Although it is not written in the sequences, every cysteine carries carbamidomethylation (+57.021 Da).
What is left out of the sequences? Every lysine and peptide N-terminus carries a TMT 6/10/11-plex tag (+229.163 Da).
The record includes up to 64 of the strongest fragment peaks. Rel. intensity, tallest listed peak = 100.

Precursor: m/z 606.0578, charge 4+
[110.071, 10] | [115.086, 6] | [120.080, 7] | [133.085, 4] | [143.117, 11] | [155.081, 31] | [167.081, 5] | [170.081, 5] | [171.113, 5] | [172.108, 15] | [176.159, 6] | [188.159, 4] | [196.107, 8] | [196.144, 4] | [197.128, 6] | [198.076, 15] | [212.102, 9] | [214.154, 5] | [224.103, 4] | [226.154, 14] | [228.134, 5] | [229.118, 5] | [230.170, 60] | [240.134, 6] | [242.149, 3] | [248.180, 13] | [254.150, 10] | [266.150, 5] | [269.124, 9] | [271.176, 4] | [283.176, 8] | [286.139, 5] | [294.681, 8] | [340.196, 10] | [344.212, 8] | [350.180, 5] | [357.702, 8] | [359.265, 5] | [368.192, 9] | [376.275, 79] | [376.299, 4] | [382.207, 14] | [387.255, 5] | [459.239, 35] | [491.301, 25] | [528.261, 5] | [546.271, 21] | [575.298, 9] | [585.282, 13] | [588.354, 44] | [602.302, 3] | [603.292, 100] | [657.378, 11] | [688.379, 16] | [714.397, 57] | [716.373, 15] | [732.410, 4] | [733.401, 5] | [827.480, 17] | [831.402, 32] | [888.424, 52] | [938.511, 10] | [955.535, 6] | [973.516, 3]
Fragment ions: 376.275 = y1, 491.301 = y2, 588.354 = y3, 294.681 = y3²⁺, 344.212 = b2, 459.239 = b3, 546.271 = b4, 603.292 = b5, 716.373 = b6, 831.402 = b7, 888.424 = b8, 657.378 = y4-H3PO4, 714.397 = y5-H3PO4, 357.702 = y5-H3PO4²⁺, 827.480 = y6-H3PO4, 955.535 = y7-H3PO4, 528.261 = b4-H2O, 585.282 = b5-H2O, 575.298 = a5, 688.379 = a6, 143.117 = internal GL-CO, 155.081 = internal GP, 171.113 = internal GL, 212.102 = internal GGP, 214.154 = internal QL-CO, 228.134 = internal VQ, 229.118 = internal LD, 242.149 = internal QL, 254.150 = internal PGV, 269.124 = internal GGPG, 286.139 = internal GLD, 382.207 = internal PGVQ, 230.170 = whole tag
Putative IDs: {"GGDSGLDGLGGPGVQLGS(+79.97)PDK": "99%"}
Modifications: phosphorylation on S18
Elemental formula: C94[13C]8H168N25[15N]2O38P
Share of listed intensity explained: 78%
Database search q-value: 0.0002
Protein match: Pygopus homolog 1 (PYGO1, Q9Y3Y4)
Position in protein: 17-37
Protein's organism: Homo sapiens
Measured neutral mass: 2420.202 Da
Residues the ladder does not order: G1-G2, L9-S18

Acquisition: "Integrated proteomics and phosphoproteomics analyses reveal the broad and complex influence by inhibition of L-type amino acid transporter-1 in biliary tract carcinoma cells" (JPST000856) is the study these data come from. This sample is of Homo sapiens origin. Sample conditions: strain: KKU-100; material: biliary tract cancer cells; extract: IMAC phosphopeptide enrichment. The digestion used trypsin. MS/MS acquired on Q Exactive.